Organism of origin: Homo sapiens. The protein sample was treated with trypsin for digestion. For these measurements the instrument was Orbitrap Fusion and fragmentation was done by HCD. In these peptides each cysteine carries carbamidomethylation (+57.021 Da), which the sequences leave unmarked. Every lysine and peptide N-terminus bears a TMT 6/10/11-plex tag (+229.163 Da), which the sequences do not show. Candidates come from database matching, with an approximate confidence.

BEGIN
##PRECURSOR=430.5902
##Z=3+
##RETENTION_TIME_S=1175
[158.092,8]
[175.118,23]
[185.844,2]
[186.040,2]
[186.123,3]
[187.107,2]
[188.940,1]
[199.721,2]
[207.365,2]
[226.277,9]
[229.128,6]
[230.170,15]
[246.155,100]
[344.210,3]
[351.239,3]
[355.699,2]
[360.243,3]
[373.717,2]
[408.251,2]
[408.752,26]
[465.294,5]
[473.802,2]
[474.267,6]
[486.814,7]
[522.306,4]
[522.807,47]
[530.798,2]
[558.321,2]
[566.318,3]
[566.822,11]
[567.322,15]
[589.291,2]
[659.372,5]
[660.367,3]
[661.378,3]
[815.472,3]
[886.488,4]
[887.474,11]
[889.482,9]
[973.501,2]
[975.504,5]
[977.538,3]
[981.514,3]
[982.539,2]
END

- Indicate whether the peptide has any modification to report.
  No reportable modification.

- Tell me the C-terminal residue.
  R, arginine.

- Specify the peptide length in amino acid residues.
  The peptide has 7 residues.

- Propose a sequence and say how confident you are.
  NKDLDAR (confidence 95%)

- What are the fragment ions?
  158.092 y1-NH3
175.118 y1
229.128 y2-NH3
230.170 whole tag
246.155 y2
344.210 b1
351.239 b2++
408.752 b3++
465.294 b4++
474.267 y4
522.807 b5++
558.321 b6++
589.291 y5

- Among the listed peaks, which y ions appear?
  y1, y2, y4 and y5.

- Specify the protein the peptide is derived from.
  Retinoblastoma-associated protein (RB1, P06400), residues 328 to 334.